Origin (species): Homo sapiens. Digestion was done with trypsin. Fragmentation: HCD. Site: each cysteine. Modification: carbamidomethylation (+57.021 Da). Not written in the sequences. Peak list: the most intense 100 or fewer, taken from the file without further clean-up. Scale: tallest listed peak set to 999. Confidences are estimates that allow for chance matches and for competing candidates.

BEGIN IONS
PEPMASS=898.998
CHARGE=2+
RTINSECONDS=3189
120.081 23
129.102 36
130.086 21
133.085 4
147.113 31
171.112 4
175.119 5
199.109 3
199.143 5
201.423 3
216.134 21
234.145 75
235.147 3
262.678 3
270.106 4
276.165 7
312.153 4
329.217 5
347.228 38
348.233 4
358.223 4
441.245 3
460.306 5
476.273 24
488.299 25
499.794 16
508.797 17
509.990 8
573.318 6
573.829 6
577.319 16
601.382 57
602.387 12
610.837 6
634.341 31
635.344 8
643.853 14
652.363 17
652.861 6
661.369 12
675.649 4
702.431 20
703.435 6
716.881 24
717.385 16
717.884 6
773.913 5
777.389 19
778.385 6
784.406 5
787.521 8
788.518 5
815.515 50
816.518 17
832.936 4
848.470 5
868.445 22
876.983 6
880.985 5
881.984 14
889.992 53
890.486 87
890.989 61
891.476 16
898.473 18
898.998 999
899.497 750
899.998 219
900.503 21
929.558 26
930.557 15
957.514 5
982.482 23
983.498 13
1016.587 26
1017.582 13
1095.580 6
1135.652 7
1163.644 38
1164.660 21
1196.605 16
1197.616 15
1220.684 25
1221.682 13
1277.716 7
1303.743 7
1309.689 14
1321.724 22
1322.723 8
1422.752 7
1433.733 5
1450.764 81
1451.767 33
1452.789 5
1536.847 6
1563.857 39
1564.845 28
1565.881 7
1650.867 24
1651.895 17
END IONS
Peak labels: y1 +K = 147.113, y2 +S = 234.145, y3 +L = 347.228, y4 +E = 476.273, y5 +T = 577.319, y6 +G = 634.341, y8 +SF = 868.445, y9 +N = 982.482, y10 +I = 1095.580, y11 +T = 1196.605, y12 +I = 1309.689, b4 = 488.299, b5 +I = 601.382, b6 +T = 702.431, b7 +I = 815.515, b8 +N = 929.558, b9 +S = 1016.587, b9 2+ = 508.797, b10 +F = 1163.644, b11 +G = 1220.684, b11 2+ = 610.837, b12 +T = 1321.724, b12 2+ = 661.369, b13 +E = 1450.764, b14 +L = 1563.857, b15 +S = 1650.867, y1-H2O = 129.102, y1-NH3 = 130.086, y2-H2O = 216.134, y3-H2O = 329.217, b9-H2O 2+ = 499.794, b10-H2O 2+ = 573.318, b12-H2O 2+ = 652.363, b13-NH3 = 1433.733, b13-H2O 2+ = 716.881, b14-NH3 2+ = 773.913, a4 = 460.306, a7 = 787.521, prec-H2O 2+ = 889.992, prec-NH3 2+ = 890.486, prec 2+ = 898.998, imm F = 120.081, y2 M+1 = 235.147, y3 M+1 = 348.233, b5 M+1 = 602.387, y6 M+1 = 635.344, b12-H2O 2+ M+1 = 652.861, b6 M+1 = 703.435, b13-H2O 2+ M+1 = 717.385, b13-H2O 2+ M+2 = 717.884, a7 M+1 = 788.518, b7 M+1 = 816.518, prec-NH3 2+ M+1 = 890.989, prec 2+ M+1 = 899.497, prec 2+ M+2 = 899.998, prec 2+ M+3 = 900.503, b8 M+1 = 930.557, b9 M+1 = 1017.582, y11 M+1 = 1197.616, b11 M+1 = 1221.682, b12 M+1 = 1322.723, b13 M+1 = 1451.767
Proposed peptide: RAFIITINSFGTELSK, possible / RAFIITLNSFGTELSK, possible
Precursor neutral mass: 1795.981 Da